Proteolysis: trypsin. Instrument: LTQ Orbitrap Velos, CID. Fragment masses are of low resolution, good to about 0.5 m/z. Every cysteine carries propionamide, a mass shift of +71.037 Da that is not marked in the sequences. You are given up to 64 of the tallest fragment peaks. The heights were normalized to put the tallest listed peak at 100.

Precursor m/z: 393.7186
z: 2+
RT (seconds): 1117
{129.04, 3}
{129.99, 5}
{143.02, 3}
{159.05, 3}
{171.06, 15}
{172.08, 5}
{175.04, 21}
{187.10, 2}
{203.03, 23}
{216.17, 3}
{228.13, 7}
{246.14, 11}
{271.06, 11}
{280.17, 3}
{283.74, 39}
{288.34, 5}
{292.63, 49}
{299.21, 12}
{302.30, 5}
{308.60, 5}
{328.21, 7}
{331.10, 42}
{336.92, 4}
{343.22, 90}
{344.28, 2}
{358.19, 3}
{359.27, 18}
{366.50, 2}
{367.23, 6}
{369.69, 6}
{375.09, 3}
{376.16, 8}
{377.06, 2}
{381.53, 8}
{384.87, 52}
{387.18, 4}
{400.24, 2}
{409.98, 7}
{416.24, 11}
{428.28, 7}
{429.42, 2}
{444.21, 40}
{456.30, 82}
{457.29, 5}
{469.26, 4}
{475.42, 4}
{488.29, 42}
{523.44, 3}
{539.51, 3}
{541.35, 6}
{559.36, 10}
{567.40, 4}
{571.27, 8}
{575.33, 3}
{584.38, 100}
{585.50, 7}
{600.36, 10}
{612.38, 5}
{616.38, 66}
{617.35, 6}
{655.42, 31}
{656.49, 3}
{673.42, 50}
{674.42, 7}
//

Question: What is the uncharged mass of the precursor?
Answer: 785.423 Da. Working: subtract the proton mass 1.00728 from the m/z, then multiply by 2.

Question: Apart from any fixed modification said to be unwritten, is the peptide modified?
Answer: Nope.

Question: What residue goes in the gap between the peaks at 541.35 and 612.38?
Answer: The separation is 71.03, consistent with alanine (A) at residue mass 71.04.

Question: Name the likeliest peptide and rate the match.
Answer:
1) MAQIPAR | secure, 99%

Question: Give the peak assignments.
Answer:
584.38: y5
343.22: y3
456.30: y4
384.87: precursor-H2O²⁺
292.63: y5²⁺
331.10: b3
444.21: b4
655.42: y6
203.03: b2
175.04: a2 or y1
416.24: a4
246.14: y2
585.50: y5 M+1
228.13: y2-H2O
541.35: b5
457.29: y4 M+1
612.38: b6
656.49: y6 M+1

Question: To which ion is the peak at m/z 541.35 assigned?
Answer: m/z 541.35 is labelled b5, which refers to the first 5 residues (MAQIP), charge 1+.

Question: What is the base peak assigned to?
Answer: m/z 584.38, ion y5, the last 5 residues (QIPAR), charge 1+.